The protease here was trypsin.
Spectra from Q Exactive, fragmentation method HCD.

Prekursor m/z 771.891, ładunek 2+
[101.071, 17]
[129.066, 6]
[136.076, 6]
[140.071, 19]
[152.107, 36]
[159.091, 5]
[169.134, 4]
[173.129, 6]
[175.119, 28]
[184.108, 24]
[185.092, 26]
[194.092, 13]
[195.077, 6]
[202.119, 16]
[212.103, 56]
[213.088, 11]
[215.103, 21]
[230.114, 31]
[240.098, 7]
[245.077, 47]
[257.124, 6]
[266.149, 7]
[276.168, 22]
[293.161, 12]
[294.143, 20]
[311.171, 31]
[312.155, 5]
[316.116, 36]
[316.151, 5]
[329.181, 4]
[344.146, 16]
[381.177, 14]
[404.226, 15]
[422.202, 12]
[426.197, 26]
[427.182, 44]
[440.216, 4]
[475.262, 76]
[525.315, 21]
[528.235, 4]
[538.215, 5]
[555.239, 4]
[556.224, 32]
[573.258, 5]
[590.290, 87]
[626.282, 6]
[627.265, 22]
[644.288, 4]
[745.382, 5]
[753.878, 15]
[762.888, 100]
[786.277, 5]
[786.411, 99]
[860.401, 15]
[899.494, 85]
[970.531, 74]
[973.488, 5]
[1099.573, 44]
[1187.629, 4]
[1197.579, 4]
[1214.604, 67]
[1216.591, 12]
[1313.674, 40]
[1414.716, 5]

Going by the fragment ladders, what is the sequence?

Precursor m/z 771.891 at 2+ works out to 1541.767 Da neutral mass.

We read the y series from the C-terminus, starting from water plus a proton (19.018):
y1 175.119: +156.101 = R
y2 276.168: +101.049 = T
y3 404.226: +128.058 = Q
y4 475.262: +71.036 = A
y5 590.290: +115.028 = D
y? 786.411: +196.121 = perhaps P + V (order unknown)
y? 899.494: +113.083 = L/I
y? 970.531: +71.037 = A
y? 1099.573: +129.042 = E
y? 1214.604: +115.031 = D
y? 1313.674: +99.070 = V
y? 1414.716: +101.042 = T
From the last y ion to the intact peptide (MH+): 128.06 = Q

In the b series, reading runs from the N-terminus and begins at a proton (1.007):
b2 230.114: +229.107 = perhaps Q + T (order unknown)
b3 329.181: +99.067 = V
b5 573.258: +244.077 = perhaps D + E, or M(+15.99) + P (order unknown)
b6 644.288: +71.030 = A

Putting the steps together: QTVDEAL{196.121}DAQTR. This is not a full sequence. Read L as L or I.

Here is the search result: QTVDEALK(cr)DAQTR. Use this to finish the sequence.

196.121 Da is K(cr), whose residues add up to 196.121.
Its calculated mass is 1541.769 Da, and the precursor gives 1541.767.

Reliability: 99%
Labelled peaks: y1 +R at 175.119; y2 +T at 276.168; y3 +Q at 404.226; y4 +A at 475.262; y5 +D at 590.290; y6 +K(cr) at 786.411; y7 +L at 899.494; y8 +A at 970.531; y9 +E at 1099.573; y10 +D at 1214.604; y11 +V at 1313.674; y12 +T at 1414.716; b2 +QT at 230.114; b3 +V at 329.181; b5 +DE at 573.258; b6 +A at 644.288; y10-NH3 at 1197.579; b2-H2O at 212.103; b2-NH3 at 213.088; b3-H2O at 311.171; b3-NH3 at 312.155; b4-H2O at 426.197; b4-NH3 at 427.182; b5-H2O at 555.239; b5-NH3 at 556.224; b6-H2O at 626.282; b6-NH3 at 627.265; a1 at 101.071; a2 at 202.119; p-H2O²⁺ at 762.888; internal-VD at 215.103; internal-DE at 245.077; internal-DEA at 316.116; internal-TVD at 316.151; internal-VDE at 344.146